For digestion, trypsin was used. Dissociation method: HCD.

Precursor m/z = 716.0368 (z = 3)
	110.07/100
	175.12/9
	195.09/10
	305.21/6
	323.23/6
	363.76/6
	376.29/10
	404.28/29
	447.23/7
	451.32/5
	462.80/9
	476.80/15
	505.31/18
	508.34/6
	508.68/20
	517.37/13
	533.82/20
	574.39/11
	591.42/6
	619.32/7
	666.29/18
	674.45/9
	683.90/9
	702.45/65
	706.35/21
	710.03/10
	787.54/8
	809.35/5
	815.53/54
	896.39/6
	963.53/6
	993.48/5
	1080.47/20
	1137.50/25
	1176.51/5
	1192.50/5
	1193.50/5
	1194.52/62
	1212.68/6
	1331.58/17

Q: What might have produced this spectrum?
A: [TMTpro]-VLGQLHGGPSSCSATGTNR, 99%

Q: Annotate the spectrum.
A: y1 = 175.12, y4 = 447.23, y6 = 619.32, y7 = 706.35, y8 = 809.35, y9 = 896.39, y11 = 1080.47, y12 = 1137.50, y13 = 1194.52, y14 = 1331.58, y14^2 = 666.29, b1 = 404.28, b2 = 517.37, b3 = 574.39, b4 = 702.45, b5 = 815.53, b6^2 = 476.80, b7^2 = 505.31, b8^2 = 533.82, y13-H2O = 1176.51, a1 = 376.29, a4 = 674.45, a5 = 787.54, parent-H2O^3 = 710.03, int. HG = 195.09, H immonium = 110.07, whole tag = 305.21

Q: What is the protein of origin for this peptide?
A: Protease 1 (P15636, Achromobacter lyticus), residues 410 to 428.

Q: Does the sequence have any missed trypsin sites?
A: No.